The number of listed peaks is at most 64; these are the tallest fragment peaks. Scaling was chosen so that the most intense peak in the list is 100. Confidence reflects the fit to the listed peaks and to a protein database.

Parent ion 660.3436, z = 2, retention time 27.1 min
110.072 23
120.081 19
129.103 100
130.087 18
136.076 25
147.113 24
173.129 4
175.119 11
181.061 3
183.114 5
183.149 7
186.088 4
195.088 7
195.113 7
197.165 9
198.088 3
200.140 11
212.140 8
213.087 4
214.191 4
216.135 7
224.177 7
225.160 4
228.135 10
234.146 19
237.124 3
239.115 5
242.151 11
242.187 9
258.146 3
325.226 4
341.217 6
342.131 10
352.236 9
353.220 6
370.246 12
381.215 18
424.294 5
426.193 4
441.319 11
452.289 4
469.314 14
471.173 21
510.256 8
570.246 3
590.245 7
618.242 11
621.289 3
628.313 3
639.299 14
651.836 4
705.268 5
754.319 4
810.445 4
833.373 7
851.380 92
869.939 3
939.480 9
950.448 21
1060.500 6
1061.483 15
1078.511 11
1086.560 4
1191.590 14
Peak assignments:
147.113  y1
234.146  y2
381.215  y3
510.256  y4
639.299  y5
851.380  y7
426.193  y7²⁺
950.448  y8
1078.511  y9
1191.590  y10
242.187  b2
370.246  b3
469.314  b4
810.445  b7
939.480  b8
1086.560  b9
129.103  y1-H2O
130.087  y1-NH3
216.135  y2-H2O
621.289  y5-H2O
833.373  y7-H2O
1060.500  y9-H2O
1061.483  y9-NH3
224.177  b2-H2O
225.160  b2-NH3
352.236  b3-H2O
353.220  b3-NH3
452.289  b4-NH3
214.191  a2
441.319  a4
651.836  precursor-NH3²⁺
200.140  QV-CO internal
213.087  PD internal
228.135  QV internal
242.151  LQ internal
341.217  LQV internal
342.131  PDE internal
471.173  PDEE internal
618.242  PDEEF internal
120.081  immonium F
Peptide call: KLQVPDEEFSK [very high, 99%]
Calculated monoisotopic mass: 1318.6769 Da | Bonds covered: 9 of 10 | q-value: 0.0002 | Measured neutral mass: 1318.673 Da | Order not shown by the fragments: P5-D6

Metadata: Derived from Triticum aestivum. Recorded for this sample: material: protoplasts; genotype: transient expression of TaSGT1-GFP; treatment: bait TaSGT1-GFP; time: 16 h after transfection; extract: immunoprecipitation eluate. The protein sample was treated with trypsin for digestion. Peptides were fragmented with HCD.